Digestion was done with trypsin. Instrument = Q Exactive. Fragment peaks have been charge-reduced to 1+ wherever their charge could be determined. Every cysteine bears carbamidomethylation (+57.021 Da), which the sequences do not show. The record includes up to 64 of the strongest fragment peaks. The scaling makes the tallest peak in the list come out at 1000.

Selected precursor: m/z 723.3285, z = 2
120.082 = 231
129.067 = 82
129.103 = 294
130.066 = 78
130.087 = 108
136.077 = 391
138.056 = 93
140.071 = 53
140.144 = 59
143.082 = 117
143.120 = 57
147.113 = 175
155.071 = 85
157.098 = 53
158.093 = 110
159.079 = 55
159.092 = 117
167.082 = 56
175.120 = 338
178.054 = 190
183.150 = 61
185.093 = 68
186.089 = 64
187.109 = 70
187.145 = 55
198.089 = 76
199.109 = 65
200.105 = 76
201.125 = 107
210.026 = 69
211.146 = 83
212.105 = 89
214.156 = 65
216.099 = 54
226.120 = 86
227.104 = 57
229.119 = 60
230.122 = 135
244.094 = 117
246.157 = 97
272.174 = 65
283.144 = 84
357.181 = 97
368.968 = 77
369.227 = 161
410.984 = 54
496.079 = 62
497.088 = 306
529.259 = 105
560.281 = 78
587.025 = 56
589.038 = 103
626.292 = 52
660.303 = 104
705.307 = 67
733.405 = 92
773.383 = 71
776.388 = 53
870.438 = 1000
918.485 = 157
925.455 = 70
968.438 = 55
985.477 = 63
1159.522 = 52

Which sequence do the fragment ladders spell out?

The 2+ precursor at m/z 723.3285 corresponds to a neutral mass of 1444.642 Da.

y fragments, read from the C-terminus, starting with one water and one proton (19.018):
y1 175.120: +156.102 = R
y2 272.174: +97.054 = P
y3 369.227: +97.053 = P
y4 529.259: +160.032 = C(+57.02)
y5 660.303: +131.044 = M
y6 773.383: +113.080 = L/I
y7 870.438: +97.055 = P
y(n) 1159.522: +289.084 = a gap that may be C(+57.02) + E (this step gives no order)
Interval from the last y ion to the full peptide (MH+): 286.13 = an unread stretch

b ladder from the N-terminus, baseline proton = 1.007:
b2 143.082: +142.075 = maybe A + A
b3 200.105: +57.023 = G

Given the precursor mass, the b ion at 200.105 and the y ion at 1159.522 break bonds that are 87.03 apart: S

Putting the steps together: {142.075}GS{289.084}PLMCPPR. This is not a full sequence. L stands for leucine or isoleucine, which have the same mass.

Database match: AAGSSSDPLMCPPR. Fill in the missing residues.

142.075: AA, 142.074 by calculation
289.084: SSD, 289.091 by calculation
Its calculated mass is 1444.644 Da, and the precursor gives 1444.642.

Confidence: 0.99
Annotated peaks: 175.120 (y1), 272.174 (y2), 369.227 (y3), 529.259 (y4), 660.303 (y5), 773.383 (y6), 870.438 (y7), 1159.522 (y10), 143.082 (b2), 200.105 (b3), 158.093 (y1-NH3), 968.438 (y8-NH3), 198.089 (AGS-H2O internal), 216.099 (AGS internal)